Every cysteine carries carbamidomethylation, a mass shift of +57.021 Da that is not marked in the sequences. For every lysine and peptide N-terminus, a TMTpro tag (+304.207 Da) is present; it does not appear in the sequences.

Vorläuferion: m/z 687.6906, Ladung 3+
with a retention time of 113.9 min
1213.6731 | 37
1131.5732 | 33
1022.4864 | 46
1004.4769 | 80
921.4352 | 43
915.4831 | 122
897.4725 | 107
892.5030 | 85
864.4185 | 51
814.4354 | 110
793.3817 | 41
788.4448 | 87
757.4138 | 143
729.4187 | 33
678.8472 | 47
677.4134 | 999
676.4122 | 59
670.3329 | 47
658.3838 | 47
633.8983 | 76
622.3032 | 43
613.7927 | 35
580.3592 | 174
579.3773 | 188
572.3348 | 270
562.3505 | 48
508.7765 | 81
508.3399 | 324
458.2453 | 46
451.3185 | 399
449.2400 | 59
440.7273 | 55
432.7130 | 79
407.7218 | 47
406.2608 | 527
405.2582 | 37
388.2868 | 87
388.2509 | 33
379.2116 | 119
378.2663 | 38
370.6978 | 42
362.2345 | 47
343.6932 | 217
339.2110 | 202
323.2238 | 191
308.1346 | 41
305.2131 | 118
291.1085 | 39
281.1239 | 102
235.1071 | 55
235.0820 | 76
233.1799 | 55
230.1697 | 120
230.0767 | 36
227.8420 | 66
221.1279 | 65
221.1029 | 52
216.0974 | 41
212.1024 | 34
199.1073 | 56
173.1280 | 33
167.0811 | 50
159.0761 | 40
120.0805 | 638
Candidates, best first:
- TP[+15.9949]CNAGTFSQPEK (confidence 75%)
Precursor neutral mass: 2060.050 Da
Fragment annotation: 451.3185 (y1 +K), 580.3592 (y2 +E), 677.4134 (y3 +P), 339.2110 (y3^2), 892.5030 (y5 +SQ), 406.2608 (b1 +T), 793.3817 (b4 +P[+15.9949]CN), 864.4185 (b5 +A), 921.4352 (b6 +G), 1022.4864 (b7 +T), 562.3505 (y2-18), 788.4448 (y4-17), 1004.4769 (b7-18), 378.2663 (a1), 159.0761 (GT internal), 216.0974 (SQ internal), 235.1071 (FS internal), 120.0805 (immonium F), 305.2131 (tag ion)

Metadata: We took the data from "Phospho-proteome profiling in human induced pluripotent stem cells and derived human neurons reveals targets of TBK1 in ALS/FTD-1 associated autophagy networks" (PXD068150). Origin (species): Homo sapiens. Recorded for this sample: method: TMTpro 18-plex, Orbitrap HCD MS2. enzyme=trypsin. Spectra were acquired by HCD fragmentation.